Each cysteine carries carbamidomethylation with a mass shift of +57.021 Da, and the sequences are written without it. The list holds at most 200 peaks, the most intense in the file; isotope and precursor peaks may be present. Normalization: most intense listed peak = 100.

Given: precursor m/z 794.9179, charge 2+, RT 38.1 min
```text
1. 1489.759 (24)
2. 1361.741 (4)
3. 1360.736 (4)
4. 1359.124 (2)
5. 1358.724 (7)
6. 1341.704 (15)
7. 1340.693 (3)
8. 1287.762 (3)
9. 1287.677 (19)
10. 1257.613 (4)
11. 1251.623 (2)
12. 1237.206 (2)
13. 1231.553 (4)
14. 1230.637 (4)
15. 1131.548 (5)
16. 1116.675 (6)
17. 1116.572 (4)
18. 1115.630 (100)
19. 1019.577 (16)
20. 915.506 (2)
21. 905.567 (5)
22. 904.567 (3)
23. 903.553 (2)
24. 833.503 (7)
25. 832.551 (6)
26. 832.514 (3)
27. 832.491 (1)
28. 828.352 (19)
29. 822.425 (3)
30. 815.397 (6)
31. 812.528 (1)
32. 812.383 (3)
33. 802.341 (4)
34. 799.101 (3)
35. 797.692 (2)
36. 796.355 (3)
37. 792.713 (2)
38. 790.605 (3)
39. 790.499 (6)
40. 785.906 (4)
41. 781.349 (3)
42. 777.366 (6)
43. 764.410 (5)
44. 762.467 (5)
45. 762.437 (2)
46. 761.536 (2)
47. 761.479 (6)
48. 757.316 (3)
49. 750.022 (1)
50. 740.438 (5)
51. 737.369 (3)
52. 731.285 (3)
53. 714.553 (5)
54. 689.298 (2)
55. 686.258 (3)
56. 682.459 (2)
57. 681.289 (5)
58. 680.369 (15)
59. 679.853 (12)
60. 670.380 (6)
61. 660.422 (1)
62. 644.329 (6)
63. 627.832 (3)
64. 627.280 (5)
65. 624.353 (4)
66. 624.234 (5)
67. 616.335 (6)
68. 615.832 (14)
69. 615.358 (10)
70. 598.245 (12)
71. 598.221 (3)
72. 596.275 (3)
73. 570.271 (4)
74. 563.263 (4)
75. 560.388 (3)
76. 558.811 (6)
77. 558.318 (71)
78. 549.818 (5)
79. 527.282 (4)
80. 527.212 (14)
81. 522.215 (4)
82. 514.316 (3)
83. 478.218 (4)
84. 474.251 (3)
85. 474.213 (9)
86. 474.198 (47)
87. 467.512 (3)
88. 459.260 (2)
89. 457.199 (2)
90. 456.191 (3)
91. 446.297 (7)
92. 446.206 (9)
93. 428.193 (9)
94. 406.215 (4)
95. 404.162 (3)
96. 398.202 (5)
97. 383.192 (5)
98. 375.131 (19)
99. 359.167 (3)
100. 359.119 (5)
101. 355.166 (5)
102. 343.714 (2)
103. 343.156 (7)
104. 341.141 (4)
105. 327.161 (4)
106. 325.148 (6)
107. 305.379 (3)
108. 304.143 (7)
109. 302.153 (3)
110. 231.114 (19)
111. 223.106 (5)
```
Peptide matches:
  VMAGDPDAATTLSVLK, 99%
Molecular formula: C68H117N17O24S
Calculated mass: 1587.8178 Da
Share of listed intensity explained: 52%
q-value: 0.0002
Protein: Tryptophan synthase alpha chain (trpA, B8H661)
Taxon: Caulobacter vibrioides
Precursor neutral mass: 1587.821 Da
Order taken from the database: P6-D7, T11-L12, S13-K16
Explained peaks:
- 446.297: y4+
- 660.422: y6+
- 761.479: y7+
- 832.514: y8+
- 903.553: y9+
- 1115.630: y11+
- 558.318: y11++
- 1230.637: y12+
- 615.832: y12++
- 1287.677: y13+
- 1358.724: y14+
- 679.853: y14++
- 1489.759: y15+
- 231.114: b2+
- 302.153: b3+
- 474.198: b5+
- 757.316: b8+
- 828.352: b9+
- 1340.693: y14-H2O+
- 1341.704: y14-NH3+
- 456.191: b5-H2O+
- 446.206: a5+
- 785.906: precursor-H2O++
- 375.131: int. MAGD
- 616.335: y12++ iso1

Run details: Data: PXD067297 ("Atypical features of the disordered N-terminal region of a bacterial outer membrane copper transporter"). Species of origin: Caulobacter vibrioides NA1000. Recorded for this sample: strain: NA1000; medium: PYE. The peptides come from proteins digested with trypsin. Acquisition was done on timsTOF Pro.